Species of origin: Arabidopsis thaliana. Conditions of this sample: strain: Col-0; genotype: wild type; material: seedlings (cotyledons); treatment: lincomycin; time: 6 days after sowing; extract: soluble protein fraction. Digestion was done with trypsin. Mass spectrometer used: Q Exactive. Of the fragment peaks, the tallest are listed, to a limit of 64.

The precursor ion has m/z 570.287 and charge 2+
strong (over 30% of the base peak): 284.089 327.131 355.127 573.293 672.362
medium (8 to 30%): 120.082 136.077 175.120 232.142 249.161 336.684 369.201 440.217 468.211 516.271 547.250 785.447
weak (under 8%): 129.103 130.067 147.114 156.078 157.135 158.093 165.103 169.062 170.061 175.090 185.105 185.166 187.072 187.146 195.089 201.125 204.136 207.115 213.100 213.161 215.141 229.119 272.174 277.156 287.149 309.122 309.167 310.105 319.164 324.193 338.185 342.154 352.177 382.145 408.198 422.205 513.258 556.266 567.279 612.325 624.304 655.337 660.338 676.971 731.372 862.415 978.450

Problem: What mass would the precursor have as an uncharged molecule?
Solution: 1138.559 Da, obtained as 2 × (m/z − 1.00728).

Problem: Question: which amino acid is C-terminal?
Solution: That is arginine (R).

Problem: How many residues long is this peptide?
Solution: Its length is 11 residues.

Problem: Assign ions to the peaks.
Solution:
- y1+ +R, 175.120
- y2+ +G, 232.142
- y3+ +H, 369.201
- y4+ +F, 516.271
- y5+ +G, 573.293
- y5++, 287.149
- y6+ +V, 672.362
- y6++, 336.684
- y7+ +I, 785.447
- b2+ +[-17.0265]-QG, 169.062
- b3+ +D, 284.089
- b4+ +A, 355.127
- b5+ +I, 468.211
- b6+ +V, 567.279
- b7+ +G, 624.304
- y1-NH3+, 158.093
- y3-NH3+, 352.177
- y5-NH3+, 556.266
- y6-NH3+, 655.337
- a4+, 327.131
- a5+, 440.217
- int. IV-CO, 185.166
- int. DA, 187.072
- int. HG, 195.089
- int. IV, 213.161
- F immonium, 120.082

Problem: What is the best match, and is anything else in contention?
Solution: [-17.0265]-QGDAIVGFHGR, 0.99